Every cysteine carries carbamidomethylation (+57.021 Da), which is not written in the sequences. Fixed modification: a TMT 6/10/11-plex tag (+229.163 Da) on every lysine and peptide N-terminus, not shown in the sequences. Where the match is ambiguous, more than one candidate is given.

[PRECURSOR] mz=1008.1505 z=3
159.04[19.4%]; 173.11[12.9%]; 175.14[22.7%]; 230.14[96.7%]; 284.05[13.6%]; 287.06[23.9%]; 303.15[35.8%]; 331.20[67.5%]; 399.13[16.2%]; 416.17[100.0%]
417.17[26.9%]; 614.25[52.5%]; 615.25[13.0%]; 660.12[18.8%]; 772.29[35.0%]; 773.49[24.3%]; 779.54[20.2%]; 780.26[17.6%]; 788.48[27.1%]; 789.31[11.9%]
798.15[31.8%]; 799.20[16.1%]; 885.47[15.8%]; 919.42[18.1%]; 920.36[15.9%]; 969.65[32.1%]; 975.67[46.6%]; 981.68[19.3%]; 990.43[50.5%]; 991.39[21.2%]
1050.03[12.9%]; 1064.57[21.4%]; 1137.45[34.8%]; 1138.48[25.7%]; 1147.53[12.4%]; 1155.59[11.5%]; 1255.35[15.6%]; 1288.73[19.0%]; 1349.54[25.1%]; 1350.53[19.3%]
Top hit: TPADTGFAFPDWAYKPESS(+79.97)PGSR (prob. 80%); TPADTGFAFPDWAYKPES(+79.97)SPGSR (prob. 15%)
The fragments leave the site open.
Source protein: ETS domain-containing transcription factor ERF (ERF, P50548) | Measured neutral mass: 3021.430 Da
Fragment ions for the first candidate: 175.14 = y1 | 416.17 = y4 | 799.20 = y7 | 331.20 = b1 | 614.25 = b4 | 772.29 = b6 | 919.42 = b7 | 990.43 = b8 | 1137.45 = b9 | 1349.54 = b11 | 885.47 = b14^2+ | 399.13 = y4-NH3 | 1155.59 = y9-H3PO4 | 788.48 = y12-H3PO4^2+ | 1255.35 = b19-H3PO4^2+ | 303.15 = a1 | 975.67 = prec-H3PO4^3+ | 159.04 = W immonium | 417.17 = y4 13C | 615.25 = b4 13C | 991.39 = b8 13C | 1138.48 = b9 13C | 1350.53 = b11 13C

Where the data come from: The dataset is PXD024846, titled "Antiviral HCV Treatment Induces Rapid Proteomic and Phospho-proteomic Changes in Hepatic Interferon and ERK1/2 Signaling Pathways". Organism: Homo sapiens. Sample details: material: liver biopsy; clinical group: chronic hepatitis C virus infection; treatment: before and after direct-acting antiviral therapy mixed in TMT plex. The measurements were made on Orbitrap Fusion. MS2 resolution: low (0.5 m/z tolerance).